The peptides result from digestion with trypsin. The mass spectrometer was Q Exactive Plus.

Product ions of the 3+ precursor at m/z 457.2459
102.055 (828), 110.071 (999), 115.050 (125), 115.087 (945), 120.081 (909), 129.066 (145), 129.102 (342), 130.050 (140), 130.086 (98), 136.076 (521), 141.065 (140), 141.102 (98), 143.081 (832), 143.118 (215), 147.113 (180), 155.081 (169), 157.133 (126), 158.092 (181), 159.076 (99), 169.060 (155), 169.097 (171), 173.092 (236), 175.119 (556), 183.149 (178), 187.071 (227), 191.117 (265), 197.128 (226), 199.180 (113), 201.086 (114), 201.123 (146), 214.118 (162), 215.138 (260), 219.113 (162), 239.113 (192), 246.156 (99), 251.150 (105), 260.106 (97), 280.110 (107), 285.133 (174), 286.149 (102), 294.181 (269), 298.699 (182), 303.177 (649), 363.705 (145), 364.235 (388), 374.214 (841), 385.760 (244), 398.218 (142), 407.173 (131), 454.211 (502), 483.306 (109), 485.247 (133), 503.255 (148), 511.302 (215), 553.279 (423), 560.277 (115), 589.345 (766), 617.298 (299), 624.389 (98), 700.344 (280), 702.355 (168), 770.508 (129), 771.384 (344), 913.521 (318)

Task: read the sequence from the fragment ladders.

Precursor at m/z 457.2459 and 3+, hence neutral mass 1368.716 Da.

With water plus a proton (19.018) as the starting point, the y ladder from the C-terminus reads:
y1 175.119: +156.101 = R
y2 246.156: +71.037 = A
y3 303.177: +57.021 = G
y4 374.214: +71.037 = A
y5 503.255: +129.041 = E
y6 560.277: +57.022 = G
y7 617.298: +57.021 = G
Remainder from the last y ion to MH+: 752.43 = a gap, left open

b ladder, read from the N-terminal end, beginning with a proton (1.007):
b(n) 364.235: +363.228 = a gap, left open
b(n) 511.302: +147.067 = F
b(n) 624.389: +113.087 = L/I

From b 624.389, y 617.298 and the neutral mass: 129.04 = E

Reading, N- to C-terminus: [363.228]FLEGGEAGAR (unresolved stretches are given as masses). Read L as L or I.

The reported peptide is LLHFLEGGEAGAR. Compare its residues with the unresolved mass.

363.228: LLH, 363.227 by calculation
Total: 1368.715 Da calculated, 1368.716 Da from the precursor.

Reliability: 99%
Marked peaks:
- 102.055: immonium E
- 110.071: immonium H
- 120.081: immonium F
- 158.092: y1-NH3
- 175.119: y1
- 199.180: a2
- 246.156: y2
- 286.149: y3-NH3
- 303.177: y3
- 364.235: b3
- 374.214: y4
- 398.218: internal LHF
- 483.306: a4
- 485.247: y5-H2O
- 503.255: y5
- 511.302: b4
- 560.277: y6
- 617.298: y7
- 624.389: b5